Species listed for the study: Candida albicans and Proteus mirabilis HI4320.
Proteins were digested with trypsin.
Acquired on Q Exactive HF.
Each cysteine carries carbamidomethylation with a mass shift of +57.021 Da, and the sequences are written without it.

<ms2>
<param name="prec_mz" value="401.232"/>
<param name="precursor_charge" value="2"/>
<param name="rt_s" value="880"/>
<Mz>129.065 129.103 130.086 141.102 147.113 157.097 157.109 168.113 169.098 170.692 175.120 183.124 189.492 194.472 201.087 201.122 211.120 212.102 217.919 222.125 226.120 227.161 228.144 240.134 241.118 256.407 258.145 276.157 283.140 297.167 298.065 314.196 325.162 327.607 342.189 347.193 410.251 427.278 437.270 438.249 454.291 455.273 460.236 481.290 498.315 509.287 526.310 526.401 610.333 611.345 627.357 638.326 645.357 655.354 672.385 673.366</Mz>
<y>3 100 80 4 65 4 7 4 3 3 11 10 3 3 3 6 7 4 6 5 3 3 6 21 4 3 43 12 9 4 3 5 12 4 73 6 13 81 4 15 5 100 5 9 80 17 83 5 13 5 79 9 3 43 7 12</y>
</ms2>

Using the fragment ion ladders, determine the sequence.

For the precursor at m/z 401.232 in charge state 2+, the neutral mass is 800.449 Da.

Starting from water plus a proton (19.018), the y series reads from the C-terminus:
y1 147.113: +128.095 = K
y2 276.157: +129.044 = E
y3 347.193: +71.036 = A
y? 645.357: +298.164 = an unresolved gap
Subtracting the last y ion from MH+: 156.10 = R

b series (read from the N-terminus; start 1.007, a proton):
b2 228.144: +227.137 = possibly A + R, or L/I + N, or Q + V (order not shown)
b3 342.189: +114.045 = N
b4 455.273: +113.084 = L/I
b5 526.310: +71.037 = A
b6 655.354: +129.044 = E
Remainder from the last b ion to MH+ minus water: 128.09 = K

Joining the ladders at b 228.144 and y 645.357: 71.04 = A

The spectrum is assigned to RANLAEK, calculated mass 800.450 Da. The steps do not tell L from I, so the letters chosen there are not shown by the ladders.

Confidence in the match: very strong, 99%
Fragment ions:
* 147.113 = y1
* 276.157 = y2
* 347.193 = y3
* 645.357 = y6
* 228.144 = b2
* 342.189 = b3
* 455.273 = b4
* 526.310 = b5
* 655.354 = b6
* 129.103 = y1-H2O
* 130.086 = y1-NH3
* 258.145 = y2-H2O
* 211.120 = b2-NH3
* 325.162 = b3-NH3
* 438.249 = b4-NH3
* 509.287 = b5-NH3
* 638.326 = b6-NH3
* 314.196 = a3
* 427.278 = a4
* 498.315 = a5
* 627.357 = a6
* 201.087 = internal-AE